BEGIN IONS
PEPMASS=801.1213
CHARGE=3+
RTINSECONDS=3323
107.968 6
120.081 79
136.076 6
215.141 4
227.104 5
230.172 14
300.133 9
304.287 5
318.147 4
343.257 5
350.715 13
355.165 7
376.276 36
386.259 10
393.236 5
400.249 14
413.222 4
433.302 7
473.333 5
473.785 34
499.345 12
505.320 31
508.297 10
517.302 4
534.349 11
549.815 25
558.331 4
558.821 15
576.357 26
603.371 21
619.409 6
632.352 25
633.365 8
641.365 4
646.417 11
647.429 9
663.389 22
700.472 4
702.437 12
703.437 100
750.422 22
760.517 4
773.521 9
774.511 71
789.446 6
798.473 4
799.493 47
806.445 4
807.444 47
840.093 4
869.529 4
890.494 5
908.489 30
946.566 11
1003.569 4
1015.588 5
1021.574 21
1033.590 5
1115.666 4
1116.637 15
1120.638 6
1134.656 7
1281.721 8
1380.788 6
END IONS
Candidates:
- (+229.16)-YPLPVFSTFVLTGSSAEK(+229.16) | 0.99
Modifications: a TMT 6/10/11-plex tag on the N-terminus and a TMT 6/10/11-plex tag on K18
Elemental formula: C108[13C]8H179N21[15N]2O31
Calculated mass: 2400.3346 Da
Precursor mass error: +3.1 ppm
Bonds covered: 15 of 17
Protein's organism: Rattus norvegicus
Observed mass: 2400.342 Da
Peak identities: 376.276 [y1]; 505.320 [y2]; 576.357 [y3]; 663.389 [y4]; 750.422 [y5]; 807.444 [y6]; 908.489 [y7]; 1021.574 [y8]; 1120.638 [y9]; 393.236 [b1]; 603.371 [b3]; 799.493 [b5]; 946.566 [b6]; 1033.590 [b7]; 1134.656 [b8]; 1281.721 [b9]; 1380.788 [b10]; 1003.569 [y8-H2O]; 1015.588 [b7-H2O]; 1116.637 [b8-H2O]; 215.141 [internal LT]; 641.365 [internal PLPVFS]; 120.081 [immonium F]; 136.076 [immonium Y]; 230.172 [intact tag]

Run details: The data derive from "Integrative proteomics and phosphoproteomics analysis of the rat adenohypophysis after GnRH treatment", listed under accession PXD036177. Sample organism: Rattus norvegicus. Sample details: material: adenohypophysis; multiplexed conditions: negative control and GnRH (gonadorelin) treated. The protein sample was treated with trypsin for digestion. Fragmentation: HCD; instrument: Q Exactive HF.